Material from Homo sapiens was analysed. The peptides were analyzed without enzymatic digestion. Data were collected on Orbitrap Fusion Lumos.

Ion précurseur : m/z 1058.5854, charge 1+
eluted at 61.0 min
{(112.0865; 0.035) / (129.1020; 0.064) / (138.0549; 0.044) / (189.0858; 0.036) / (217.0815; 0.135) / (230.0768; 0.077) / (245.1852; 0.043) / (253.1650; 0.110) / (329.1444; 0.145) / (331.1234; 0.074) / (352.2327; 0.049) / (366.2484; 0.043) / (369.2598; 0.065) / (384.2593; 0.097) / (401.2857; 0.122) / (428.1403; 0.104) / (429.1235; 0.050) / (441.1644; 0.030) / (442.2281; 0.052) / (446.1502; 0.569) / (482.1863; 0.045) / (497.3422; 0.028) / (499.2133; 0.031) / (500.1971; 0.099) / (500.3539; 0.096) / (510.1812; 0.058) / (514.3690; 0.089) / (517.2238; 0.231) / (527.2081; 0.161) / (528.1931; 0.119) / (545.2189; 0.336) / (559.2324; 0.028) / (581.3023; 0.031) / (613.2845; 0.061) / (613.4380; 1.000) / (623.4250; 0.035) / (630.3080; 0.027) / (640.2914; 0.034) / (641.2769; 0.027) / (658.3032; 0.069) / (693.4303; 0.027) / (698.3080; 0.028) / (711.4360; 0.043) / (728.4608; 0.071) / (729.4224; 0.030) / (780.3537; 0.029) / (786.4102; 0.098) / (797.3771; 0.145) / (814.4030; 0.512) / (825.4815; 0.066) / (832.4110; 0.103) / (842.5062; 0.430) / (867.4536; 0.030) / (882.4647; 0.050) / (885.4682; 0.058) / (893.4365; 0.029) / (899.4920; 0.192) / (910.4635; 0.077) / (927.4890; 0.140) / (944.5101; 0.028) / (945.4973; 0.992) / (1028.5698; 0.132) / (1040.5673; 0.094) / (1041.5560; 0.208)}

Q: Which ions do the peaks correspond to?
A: 112.0865 imm R-NH3; 189.0858 a2; 217.0815 b2; 230.0768 internal-ND; 245.1852 y2; 329.1444 internal-NDV; 331.1234 b3; 369.2598 internal-VIR; 401.2857 y3; 428.1403 b4-H2O; 429.1235 b4-NH3; 442.2281 internal-NDVI; 446.1502 b4; 497.3422 y4-NH3; 514.3690 y4; 517.2238 a5; 527.2081 b5-H2O; 528.1931 b5-NH3; 545.2189 b5; 613.4380 y5; 630.3080 a6; 640.2914 b6-H2O; 641.2769 b6-NH3; 658.3032 b6; 711.4360 y6-NH3; 728.4608 y6; 786.4102 a7; 797.3771 b7-NH3; 814.4030 b7; 825.4815 y7-NH3; 842.5062 y7; 899.4920 a8; 910.4635 b8-NH3; 927.4890 b8; 1040.5673 precursor-H2O; 1041.5560 precursor-NH3

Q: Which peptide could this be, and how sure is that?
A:
1) SENDVIRLI (prob. 99%)

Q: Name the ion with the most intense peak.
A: The peak at m/z 613.4380 is y5: the last 5 residues (VIRLI), charge 1+.

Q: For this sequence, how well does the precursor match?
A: Referenced to the computed m/z of 1058.5840, the error is +1.3 ppm.